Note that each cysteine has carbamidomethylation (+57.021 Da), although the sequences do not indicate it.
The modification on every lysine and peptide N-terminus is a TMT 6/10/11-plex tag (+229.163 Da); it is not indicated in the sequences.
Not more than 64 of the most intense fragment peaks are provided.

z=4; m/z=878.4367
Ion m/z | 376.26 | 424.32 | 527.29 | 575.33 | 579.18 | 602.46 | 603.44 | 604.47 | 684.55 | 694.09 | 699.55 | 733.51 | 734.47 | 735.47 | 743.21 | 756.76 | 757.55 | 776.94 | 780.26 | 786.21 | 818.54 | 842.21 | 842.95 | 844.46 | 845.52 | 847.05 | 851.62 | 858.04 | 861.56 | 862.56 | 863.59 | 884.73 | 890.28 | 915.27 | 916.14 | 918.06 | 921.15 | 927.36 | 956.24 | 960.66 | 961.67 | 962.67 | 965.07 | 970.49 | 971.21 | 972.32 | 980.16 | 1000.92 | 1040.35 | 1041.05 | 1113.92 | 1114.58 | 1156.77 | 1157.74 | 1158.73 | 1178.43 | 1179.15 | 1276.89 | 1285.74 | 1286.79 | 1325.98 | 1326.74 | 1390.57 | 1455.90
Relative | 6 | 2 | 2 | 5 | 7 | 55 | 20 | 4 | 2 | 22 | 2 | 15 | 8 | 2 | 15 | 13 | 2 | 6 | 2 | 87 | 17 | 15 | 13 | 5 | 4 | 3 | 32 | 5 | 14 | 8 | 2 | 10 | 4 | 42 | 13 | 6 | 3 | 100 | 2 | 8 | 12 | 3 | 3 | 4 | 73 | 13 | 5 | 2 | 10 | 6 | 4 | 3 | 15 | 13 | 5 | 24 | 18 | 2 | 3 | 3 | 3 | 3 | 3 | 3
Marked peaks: y1 (376.26), y3 (602.46), y4 (733.51), y5 (861.56), y6 (960.66), y8 (1156.77), y9 (1285.74), y12^2+ (842.21), y15^2+ (1000.92), b3 (575.33), b9^2+ (756.76), b12^2+ (915.27), b14^2+ (1040.35), b14^3+ (694.09), b16^2+ (1178.43), b17^3+ (818.54), b19^2+ (1325.98), y5-NH3 (844.46), y3 isotope (603.44), y4 isotope (734.47), y5 isotope (862.56), y8 isotope (1157.74)
Ranked matches:
1. DDDAYKTEDSDDIHFEPVVQMPEK	99%
PTMs: only the fixed ones
Calculated monoisotopic mass: 3509.7117 Da
Mass error: +1.7 ppm
Bond coverage: 12 of 23
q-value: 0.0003
Measured neutral mass: 3509.718 Da
Order not fixed by the main ion series: D1-D3, A4-D9, S10-D12, I13-H14, P22-E23

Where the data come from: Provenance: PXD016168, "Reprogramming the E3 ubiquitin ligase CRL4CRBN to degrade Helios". Source organism: Homo sapiens. Conditions of this sample: run type: fraction series; strain: Jurkat; material: cells; health: T-cell acute lymphoblastic leukemia cell line; time: 4 hours; tmt channels: vehicle (DMSO) x3, ALV1 1 µM, ALV2 1 µM; fraction: 10. Cleaved with trypsin. Acquired on Orbitrap Fusion Lumos with CID. The fragment scans are low resolution (about ±0.5 m/z).